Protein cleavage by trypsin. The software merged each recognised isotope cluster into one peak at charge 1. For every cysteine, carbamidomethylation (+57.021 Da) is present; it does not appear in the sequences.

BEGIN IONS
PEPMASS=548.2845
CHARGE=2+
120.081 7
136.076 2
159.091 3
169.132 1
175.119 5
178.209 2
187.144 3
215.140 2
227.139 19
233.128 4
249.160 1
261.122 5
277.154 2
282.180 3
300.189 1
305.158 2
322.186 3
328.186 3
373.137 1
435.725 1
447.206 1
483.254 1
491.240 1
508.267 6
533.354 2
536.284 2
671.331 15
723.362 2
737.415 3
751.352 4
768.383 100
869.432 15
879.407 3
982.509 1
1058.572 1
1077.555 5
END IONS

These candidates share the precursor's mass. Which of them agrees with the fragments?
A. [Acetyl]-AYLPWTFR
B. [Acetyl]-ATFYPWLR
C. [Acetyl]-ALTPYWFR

Best fit: C

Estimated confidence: firm, 99%
Peak labels: 175.12 is y1+, 322.19 is y2+, 508.27 is y3+, 671.33 is y4+, 768.38 is y5+, 869.43 is y6+, 982.51 is y7+, 227.14 is b2+, 328.19 is b3+, 305.16 is y2-NH3+, 491.24 is y3-NH3+, 751.35 is y5-NH3+, 300.19 is a3+, 187.14 is int. LT-CO, 215.14 is int. LT, 233.13 is int. PY-CO, 261.12 is int. PY, 447.21 is int. PYW, 120.08 is F immonium, 136.08 is Y immonium, 159.09 is W immonium